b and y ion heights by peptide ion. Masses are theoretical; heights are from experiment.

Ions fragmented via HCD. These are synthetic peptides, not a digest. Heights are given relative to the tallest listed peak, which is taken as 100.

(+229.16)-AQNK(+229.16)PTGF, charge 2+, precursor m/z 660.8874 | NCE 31
166.086 2 y1
301.207 31 b1
324.155 2 y3
421.208 21 y4
429.266 21 b2
450.787 100 b4 2+
499.313 6 b5 2+
510.787 1 y7 2+
543.309 19 b3
549.837 46 b6 2+
578.348 44 b7 2+
778.466 17 y5
892.509 18 y6
900.567 18 b4
1020.568 23 y7

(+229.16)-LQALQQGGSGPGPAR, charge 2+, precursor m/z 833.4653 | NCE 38
175.119 48 y1
343.209 13 y3
343.254 100 b1
400.230 5 y4
471.313 94 b2
497.283 32 y5
542.350 77 b3
554.305 24 y6
641.337 9 y7
655.434 54 b4
698.358 13 y8
755.379 35 y9
783.493 43 b5
883.438 27 y10
911.551 22 b6
968.573 10 b7
1011.497 33 y11
1025.594 12 b8
1112.626 13 b9
1124.581 27 y12
1169.648 15 b10
1195.618 37 y13
1323.676 40 y14
1491.812 8 b14

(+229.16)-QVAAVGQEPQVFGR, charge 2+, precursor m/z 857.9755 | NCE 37
175.119 20 y1
232.140 8 y2
358.229 100 b1
379.209 11 y3
457.297 49 b2
478.277 7 y4
528.334 51 b3
599.371 61 b4
606.336 2 y5
698.440 35 b5
703.389 85 y6
755.461 14 b6
832.431 6 y7
883.520 18 b7
960.490 4 y8
1012.562 32 b8
1017.511 32 y9
1116.580 17 y10
1187.617 22 y11
1237.674 3 b10
1258.654 37 y12
1336.742 1 b11
1357.722 29 y13
1540.832 5 b13

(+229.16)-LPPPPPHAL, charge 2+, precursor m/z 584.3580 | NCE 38
132.102 1 y1
203.139 1 y2
340.198 10 y3
343.254 100 b1
413.235 1 y8 2+
437.251 10 y4
440.307 62 b2
483.292 23 b7 2+
518.811 6 b8 2+
534.303 28 y5
537.360 10 b3
631.356 23 y6
634.413 4 b4
728.409 9 y7
825.462 8 y8

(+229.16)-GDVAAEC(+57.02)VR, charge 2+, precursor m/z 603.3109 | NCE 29
175.119 56 y1
274.187 6 y2
402.219 98 b2
434.218 63 y3
501.287 26 b3
572.324 32 b4
634.298 7 y5
643.361 43 b5
705.335 25 y6
772.404 95 b6
804.403 100 y7
919.430 9 y8
932.435 59 b7
1031.503 38 b8

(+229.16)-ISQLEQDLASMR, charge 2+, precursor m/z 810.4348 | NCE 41
175.119 57 y1
306.159 10 y2
343.254 56 b1
393.191 10 y3
430.286 28 b2
464.229 10 y4
558.345 51 b3
577.313 100 y5
671.429 39 b4
692.340 6 y6
800.472 32 b5
820.398 17 y7
928.530 7 b6
949.441 11 y8
1043.557 49 b7
1062.525 15 y9
1156.641 7 b8
1190.583 7 y10
1277.615 35 y11
1445.751 8 b11

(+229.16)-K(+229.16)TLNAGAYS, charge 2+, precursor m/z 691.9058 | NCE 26
269.113 8 y2
458.305 10 b4 2+
468.209 1 y5
493.824 14 b5 2+
522.334 25 b6 2+
557.853 100 b7 2+
587.428 3 b1
639.385 86 b8 2+
688.476 1 b2
801.560 2 b3
915.603 3 b4
986.640 2 b5
1043.661 2 b6
1114.698 6 b7

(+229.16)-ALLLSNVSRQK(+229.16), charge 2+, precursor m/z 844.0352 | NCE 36
301.207 100 b1
376.276 75 y1
414.291 100 b2
504.334 25 y2
527.375 100 b3
592.372 25 b9 2+
640.460 50 b4
747.467 25 y4
960.579 25 y6
1047.611 100 y7
1160.695 75 y8
1273.779 75 y9
1386.863 50 y10

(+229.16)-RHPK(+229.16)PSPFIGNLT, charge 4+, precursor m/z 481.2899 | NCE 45
120.066 92 y1
233.150 10 y2
326.552 15 b4 3+
386.271 59 b1
387.913 49 b6 3+
420.264 34 b7 3+
469.287 100 b8 3+
489.324 44 b4 2+
506.982 15 b9 3+
523.330 14 b2
525.989 19 b10 3+
564.003 27 b11 3+
581.366 23 b6 2+
620.383 6 b3
629.893 10 b7 2+
703.427 60 b8 2+
759.969 7 b9 2+
768.940 8 y12 2+
788.480 7 b10 2+
845.501 11 b11 2+
977.641 8 b4

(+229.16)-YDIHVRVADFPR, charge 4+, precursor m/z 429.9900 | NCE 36
175.119 18 y1
272.172 17 y2
338.529 2 b6 3+
366.205 34 y9 3+
379.705 5 b4 2+
393.234 16 b1
403.900 3 y10 3+
419.240 39 y3
430.741 6 y7 2+
433.573 3 b9 3+
442.242 3 y11 3+
480.275 41 y8 2+
508.260 100 b2
534.267 5 y4
548.804 27 y9 2+
592.343 2 b8 2+
605.304 5 y5
621.345 13 b3
649.856 10 b9 2+
662.860 3 y11 2+
704.373 7 y6
758.403 2 b4

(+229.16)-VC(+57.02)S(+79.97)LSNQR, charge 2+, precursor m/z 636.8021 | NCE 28
175.119 47 y1
303.178 29 y2
329.239 50 b1
417.220 32 y3
489.269 21 b2
504.252 38 y4
617.337 100 y5
656.268 3 b3
769.352 3 b4
784.335 5 y6
856.384 5 b5
944.366 6 y7
970.427 8 b6
1098.485 8 b7

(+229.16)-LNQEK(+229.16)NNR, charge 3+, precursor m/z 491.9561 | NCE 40
175.119 100 y1
289.162 10 y2
343.254 31 b1
380.735 23 y4 2+
403.205 9 y3
457.297 40 b2
509.286 7 y6 2+
536.332 19 b5 2+
566.307 30 y7 2+
585.356 21 b3
593.353 15 b6 2+
650.375 46 b7 2+
714.398 23 b4
760.463 4 y4
889.505 4 y5
1017.564 4 y6
1131.607 5 y7

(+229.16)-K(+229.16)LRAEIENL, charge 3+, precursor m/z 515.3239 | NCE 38
132.102 75 y1
246.145 25 y2
294.218 7 b1 2+
350.760 5 b2 2+
428.810 16 b3 2+
464.329 7 b4 2+
528.850 100 b5 2+
585.392 32 b6 2+
587.428 5 b1
649.913 89 b7 2+
706.935 52 b8 2+